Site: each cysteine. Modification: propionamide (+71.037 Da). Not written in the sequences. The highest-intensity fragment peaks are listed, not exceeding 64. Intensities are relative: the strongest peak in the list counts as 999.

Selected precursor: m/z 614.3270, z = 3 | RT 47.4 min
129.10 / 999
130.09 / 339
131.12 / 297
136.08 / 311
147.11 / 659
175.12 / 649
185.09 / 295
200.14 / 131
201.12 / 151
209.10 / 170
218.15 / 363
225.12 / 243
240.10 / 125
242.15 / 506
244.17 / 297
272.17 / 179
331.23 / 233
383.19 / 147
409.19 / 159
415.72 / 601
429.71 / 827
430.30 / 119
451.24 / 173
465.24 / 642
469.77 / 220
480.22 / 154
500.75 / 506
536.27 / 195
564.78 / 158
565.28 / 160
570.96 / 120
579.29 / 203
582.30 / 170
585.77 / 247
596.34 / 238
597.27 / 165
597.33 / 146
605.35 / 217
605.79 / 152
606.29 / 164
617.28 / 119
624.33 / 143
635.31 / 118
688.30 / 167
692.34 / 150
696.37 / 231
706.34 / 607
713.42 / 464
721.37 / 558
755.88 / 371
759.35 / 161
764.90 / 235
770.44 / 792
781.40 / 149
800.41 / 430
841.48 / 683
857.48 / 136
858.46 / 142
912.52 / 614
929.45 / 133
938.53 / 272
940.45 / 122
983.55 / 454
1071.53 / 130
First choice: LQAHEAAHAAAGPGEVLAK (confidence 0.99)
PTMs: none; Elemental formula: C80H129N25O25; Monoisotopic mass: 1839.9591 Da; Precursor error: +0.0 ppm; Bonds covered: 15 of 18; Protein match: Zinc finger protein 574 (ZNF574, Q6ZN55); Position in protein: 682-700; Taxon: Homo sapiens
Assigned peaks: y1 = 147.11; y2 = 218.15; y3 = 331.23; y4 = 430.30; y7 = 713.42; y8 = 770.44; y9 = 841.48; y10 = 912.52; y11 = 983.55; y13²⁺ = 596.34; y15²⁺ = 696.37; y16²⁺ = 764.90; y17²⁺ = 800.41; b2 = 242.15; b5 = 579.29; b7 = 721.37; b8²⁺ = 429.71; b9 = 929.45; b9²⁺ = 465.24; b10²⁺ = 500.75; b11 = 1071.53; b11²⁺ = 536.27; b12²⁺ = 564.78; b15²⁺ = 706.34; b16²⁺ = 755.88; y1-H2O = 129.10; y1-NH3 = 130.09; y2-H2O = 200.14; y2-NH3 = 201.12; b2-NH3 = 225.12; int AH = 209.10; int PGEV = 383.19; int AHEA = 409.19; b12²⁺ iso1 = 565.28

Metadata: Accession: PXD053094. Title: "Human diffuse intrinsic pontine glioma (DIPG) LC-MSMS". The biological source of the sample is Homo sapiens. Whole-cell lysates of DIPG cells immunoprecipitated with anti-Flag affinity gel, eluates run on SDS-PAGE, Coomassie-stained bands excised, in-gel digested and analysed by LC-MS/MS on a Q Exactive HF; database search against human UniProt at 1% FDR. Recorded for this sample: material: anti-Flag immunoprecipitate from whole-cell lysate; extract: Flag affinity pull-down, SDS-PAGE gel bands. For digestion, trypsin was used. Instrument: Q Exactive HF, HCD.